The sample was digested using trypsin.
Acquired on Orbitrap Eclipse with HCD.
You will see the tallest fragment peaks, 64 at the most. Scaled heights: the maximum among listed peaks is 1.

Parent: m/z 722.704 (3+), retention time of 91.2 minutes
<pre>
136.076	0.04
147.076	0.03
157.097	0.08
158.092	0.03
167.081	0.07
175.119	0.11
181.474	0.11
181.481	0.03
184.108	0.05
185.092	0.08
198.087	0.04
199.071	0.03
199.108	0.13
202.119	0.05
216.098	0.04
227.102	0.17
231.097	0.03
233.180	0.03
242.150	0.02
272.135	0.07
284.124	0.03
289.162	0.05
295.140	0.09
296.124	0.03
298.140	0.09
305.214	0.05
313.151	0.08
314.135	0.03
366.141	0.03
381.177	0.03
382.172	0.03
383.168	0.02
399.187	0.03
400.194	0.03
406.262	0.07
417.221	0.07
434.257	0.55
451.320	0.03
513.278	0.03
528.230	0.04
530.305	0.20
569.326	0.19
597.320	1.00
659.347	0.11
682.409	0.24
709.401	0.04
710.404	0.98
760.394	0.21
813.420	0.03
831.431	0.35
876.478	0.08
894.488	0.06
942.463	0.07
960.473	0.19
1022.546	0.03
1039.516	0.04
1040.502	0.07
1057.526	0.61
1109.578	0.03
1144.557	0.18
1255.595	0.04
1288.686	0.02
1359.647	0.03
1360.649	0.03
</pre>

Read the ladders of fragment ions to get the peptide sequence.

The uncharged mass of the precursor at m/z 722.704 (3+) is 2165.090 Da.

y ions read from the C-terminal end; the starting point is water plus a proton (19.018):
y1 175.119: +156.101 = R
y2 289.162: +114.043 = N
y3 417.221: +128.059 = Q
y4 530.305: +113.084 = L/I
y5 659.347: +129.042 = E
y6 760.394: +101.047 = T
y7 831.431: +71.037 = A
y8 960.473: +129.042 = E
y9 1057.526: +97.053 = P
y10 1144.557: +87.031 = S
y12 1359.647: +215.090 = possibly N + T, or Q + S (order not shown)
Interval from the last y ion to the full peptide (MH+): 806.45 = a stretch of undetermined residues

Starting from a proton (1.007), the b series reads from the N-terminus:
b1 434.257: +433.250 = E with the terminal +304.21
b2 597.320: +163.063 = Y
b3 710.404: +113.084 = L/I
b5 894.488: +184.084 = possibly P + S (order not shown)
b6 1022.546: +128.058 = Q
b7 1109.578: +87.032 = S

Between the cleavages of b 710.404 and y 1359.647, by the precursor mass: 97.05 = P
Between the cleavages of b 894.488 and y 1359.647, by the precursor mass: 87.03 = S

The matching sequence is (+304.21)-EYLPSQSPEATELQNR, which has a calculated mass of 2165.093 Da. The steps do not tell L from I, so the letters chosen there are not shown by the ladders.

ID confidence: very strong, 99%
What each peak is: 136.076 = immonium Y, 157.097 = internal PS-CO, 158.092 = y1-NH3, 167.081 = internal PS-H2O, 175.119 = y1, 185.092 = internal PS, 198.087 = internal SQ-H2O, 199.108 = internal PE-CO, 216.098 = internal SQ, 227.102 = internal PE, 231.097 = internal TE, 242.150 = internal LQ, 272.135 = y2-NH3, 289.162 = y2, 295.140 = internal PSQ-H2O, 296.124 = internal SPE-H2O, 298.140 = internal PEA, 305.214 = tag ion, 313.151 = internal PSQ, 314.135 = internal SPE, 399.187 = internal PEAT, 400.194 = y3-NH3, 406.262 = a1, 417.221 = y3, 434.257 = b1, 513.278 = y4-NH3, 528.230 = internal PEATE, 530.305 = y4, 569.326 = a2, 597.320 = b2, 659.347 = y5, 682.409 = a3, 710.404 = b3, 760.394 = y6, 813.420 = y7-H2O, 831.431 = y7, 876.478 = b5-H2O, 894.488 = b5, 942.463 = y8-H2O, 960.473 = y8, 1022.546 = b6, 1039.516 = y9-H2O, 1040.502 = y9-NH3, 1057.526 = y9, 1109.578 = b7, 1144.557 = y10, 1255.595 = y11-NH3, 1359.647 = y12, 1360.649 = y12 isotope